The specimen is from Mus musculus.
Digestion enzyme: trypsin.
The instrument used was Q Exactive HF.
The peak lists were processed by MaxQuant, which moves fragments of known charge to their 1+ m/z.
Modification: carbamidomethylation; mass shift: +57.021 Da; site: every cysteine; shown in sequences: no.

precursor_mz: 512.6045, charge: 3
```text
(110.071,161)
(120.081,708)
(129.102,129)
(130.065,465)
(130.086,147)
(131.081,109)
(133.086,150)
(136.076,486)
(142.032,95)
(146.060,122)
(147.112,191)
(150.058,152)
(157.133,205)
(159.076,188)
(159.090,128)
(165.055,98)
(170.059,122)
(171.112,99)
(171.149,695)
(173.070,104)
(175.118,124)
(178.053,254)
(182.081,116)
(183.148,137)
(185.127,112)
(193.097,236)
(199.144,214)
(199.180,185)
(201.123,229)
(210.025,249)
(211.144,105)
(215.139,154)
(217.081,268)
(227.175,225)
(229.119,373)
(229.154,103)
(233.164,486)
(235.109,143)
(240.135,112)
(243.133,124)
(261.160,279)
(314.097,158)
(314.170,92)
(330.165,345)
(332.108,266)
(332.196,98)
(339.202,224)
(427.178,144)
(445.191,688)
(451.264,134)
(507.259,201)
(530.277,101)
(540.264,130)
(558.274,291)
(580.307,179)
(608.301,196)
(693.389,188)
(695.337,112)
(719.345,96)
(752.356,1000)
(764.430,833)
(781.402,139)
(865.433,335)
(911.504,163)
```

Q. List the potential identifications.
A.
1. LDTDILLGSTCSLK, probability 0.99

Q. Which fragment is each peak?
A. y1 147.112, y4 507.259, y5 608.301, y6 695.337, y7 752.356, y8 865.433, b2 229.119, b3 330.165, b4 445.191, b5 558.274, y1-H2O 129.102, y1-NH3 130.086, b4-H2O 427.178, b5-H2O 540.264, a2 201.123, a5 530.277, int. DTD-H2O 314.097, int. DTD 332.108

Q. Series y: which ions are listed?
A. y1, y4, y5, y6, y7 and y8.